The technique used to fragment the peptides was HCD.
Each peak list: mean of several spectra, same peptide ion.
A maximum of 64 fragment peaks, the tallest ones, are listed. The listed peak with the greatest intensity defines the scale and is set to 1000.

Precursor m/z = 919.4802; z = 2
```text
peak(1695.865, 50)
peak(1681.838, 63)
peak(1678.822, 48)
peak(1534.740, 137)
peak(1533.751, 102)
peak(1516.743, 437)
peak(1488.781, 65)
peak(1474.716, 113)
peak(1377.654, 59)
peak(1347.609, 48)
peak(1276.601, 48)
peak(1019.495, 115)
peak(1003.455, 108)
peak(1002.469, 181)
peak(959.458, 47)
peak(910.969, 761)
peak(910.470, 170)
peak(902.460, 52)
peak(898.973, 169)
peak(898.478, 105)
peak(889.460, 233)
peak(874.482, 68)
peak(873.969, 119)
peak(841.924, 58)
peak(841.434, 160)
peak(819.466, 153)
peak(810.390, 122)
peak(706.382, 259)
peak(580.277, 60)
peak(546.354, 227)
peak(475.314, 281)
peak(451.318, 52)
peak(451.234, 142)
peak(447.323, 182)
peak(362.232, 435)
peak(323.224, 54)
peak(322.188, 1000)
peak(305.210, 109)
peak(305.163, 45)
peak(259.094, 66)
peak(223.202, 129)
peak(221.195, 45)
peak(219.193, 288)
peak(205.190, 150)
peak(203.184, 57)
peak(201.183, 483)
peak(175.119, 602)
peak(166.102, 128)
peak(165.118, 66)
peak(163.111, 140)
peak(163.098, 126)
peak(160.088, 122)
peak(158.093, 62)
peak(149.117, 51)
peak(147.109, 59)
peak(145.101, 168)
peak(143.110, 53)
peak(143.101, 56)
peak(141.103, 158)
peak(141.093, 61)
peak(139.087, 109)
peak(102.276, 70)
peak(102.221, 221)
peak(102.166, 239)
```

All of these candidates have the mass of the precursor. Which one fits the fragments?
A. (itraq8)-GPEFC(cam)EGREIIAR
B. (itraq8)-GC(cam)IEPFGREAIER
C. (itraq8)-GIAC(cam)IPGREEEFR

C fits best. Matches (b and y ions) = 2 for A, 3 for B and 11 for C.

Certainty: 99%
What each peak is: 158.093 = y1-NH3; 175.119 = y1; 259.094 = int. EE; 305.163 = y2-NH3; 305.210 = cleaved tag; 322.188 = y2; 362.232 = b1; 447.323 = a2; 451.234 = y3; 475.314 = b2; 546.354 = b3; 580.277 = y4; 706.382 = b4; 819.466 = b5; 898.478 = b6-H2O; 910.470 = parent-H2O 2+; 910.969 = parent-NH3 2+; 1002.469 = y8-NH3; 1019.495 = y8; 1488.781 = a11; 1516.743 = b11